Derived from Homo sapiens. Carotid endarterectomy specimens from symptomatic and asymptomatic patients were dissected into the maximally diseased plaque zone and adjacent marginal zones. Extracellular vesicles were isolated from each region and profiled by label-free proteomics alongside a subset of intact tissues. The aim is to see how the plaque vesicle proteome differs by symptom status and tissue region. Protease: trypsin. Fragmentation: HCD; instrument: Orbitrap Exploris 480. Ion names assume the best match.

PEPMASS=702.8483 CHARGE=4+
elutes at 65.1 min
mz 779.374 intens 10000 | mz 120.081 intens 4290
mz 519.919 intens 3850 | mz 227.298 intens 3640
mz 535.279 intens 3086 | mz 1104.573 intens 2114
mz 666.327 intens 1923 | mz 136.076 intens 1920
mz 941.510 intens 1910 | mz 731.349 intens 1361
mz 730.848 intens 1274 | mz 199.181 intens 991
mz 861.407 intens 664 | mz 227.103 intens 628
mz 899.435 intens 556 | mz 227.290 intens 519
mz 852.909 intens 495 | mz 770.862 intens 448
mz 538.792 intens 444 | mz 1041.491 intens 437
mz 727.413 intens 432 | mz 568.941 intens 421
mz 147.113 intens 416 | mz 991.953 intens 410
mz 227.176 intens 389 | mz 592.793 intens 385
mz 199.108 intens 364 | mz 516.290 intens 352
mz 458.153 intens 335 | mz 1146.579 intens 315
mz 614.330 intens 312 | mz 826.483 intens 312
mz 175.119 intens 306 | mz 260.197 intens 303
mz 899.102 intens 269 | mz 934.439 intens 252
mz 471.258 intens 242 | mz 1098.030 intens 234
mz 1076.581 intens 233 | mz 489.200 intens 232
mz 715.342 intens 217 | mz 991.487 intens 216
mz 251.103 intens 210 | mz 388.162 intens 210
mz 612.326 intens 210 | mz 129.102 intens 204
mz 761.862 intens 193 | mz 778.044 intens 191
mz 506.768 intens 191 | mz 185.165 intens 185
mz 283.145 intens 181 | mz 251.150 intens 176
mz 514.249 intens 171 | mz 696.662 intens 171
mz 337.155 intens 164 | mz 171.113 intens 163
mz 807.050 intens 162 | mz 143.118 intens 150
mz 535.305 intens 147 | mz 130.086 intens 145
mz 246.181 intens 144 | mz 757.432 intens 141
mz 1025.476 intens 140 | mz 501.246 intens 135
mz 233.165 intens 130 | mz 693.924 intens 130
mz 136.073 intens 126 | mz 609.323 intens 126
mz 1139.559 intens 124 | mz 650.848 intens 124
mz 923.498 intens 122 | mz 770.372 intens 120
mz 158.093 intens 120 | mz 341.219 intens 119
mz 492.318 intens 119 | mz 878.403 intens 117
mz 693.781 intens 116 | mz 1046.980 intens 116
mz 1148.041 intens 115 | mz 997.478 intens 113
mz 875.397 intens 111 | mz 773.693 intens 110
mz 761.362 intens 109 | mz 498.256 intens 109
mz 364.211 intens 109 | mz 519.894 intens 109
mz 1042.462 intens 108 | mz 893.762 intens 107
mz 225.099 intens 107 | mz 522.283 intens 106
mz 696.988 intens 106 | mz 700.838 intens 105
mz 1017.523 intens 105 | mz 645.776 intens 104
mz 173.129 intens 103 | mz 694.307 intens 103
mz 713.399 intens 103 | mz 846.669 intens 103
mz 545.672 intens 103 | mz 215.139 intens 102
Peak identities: 175.12 y1 +R, 516.29 y5, 506.77 y9++, 535.28 y10++ +G, 592.79 y11++ +D, 666.33 y12++ +F, 730.85 y13++ +E, 779.37 y14++ +P, 519.92 y14+++, 852.91 y15++ +F, 568.94 y15+++, 934.44 y16++ +Y, 991.95 y17++ +D, 1041.49 y18++ +V, 1098.03 y19++ +L, 778.04 y20+++ +H, 807.05 y21+++ +S, 861.41 y22+++ +Y, 899.10 y23+++ +L, 227.18 b2 +IL, 614.33 b5 +YSH, 727.41 b6 +L, 364.21 b6++, 826.48 b7 +V, 941.51 b8 +D, 471.26 b8++, 1104.57 b9 +Y, 158.09 y1-NH3, 498.26 y9-NH3++, 770.37 y14-H2O++, 770.86 y14-NH3++, 923.50 b8-H2O, 199.18 a2, 1076.58 a9, 199.11 int PE-CO, 225.10 int SH, 227.10 int PE, 251.10 int YS, 251.15 int HL, 388.16 int YSH, 489.20 int PEFD, 501.25 int LYSH, 120.08 Imm-F, 136.08 Imm-Y, 731.35 y13++ isotope, 899.44 y23+++ isotope
Proposed peptide: ILYSHLVDYFPEFDGPQRDAQAAR
Reliability: firm, 99%
Molecular formula: C128H186N34O38
Theoretical neutral mass: 2807.3667 Da
Precursor mass error: -0.9 ppm
Explained intensity: 78%
Bond coverage: 17 of 23
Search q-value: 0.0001
Taxon: Homo sapiens
Order not shown by the fragments: P16-D19, A20-A23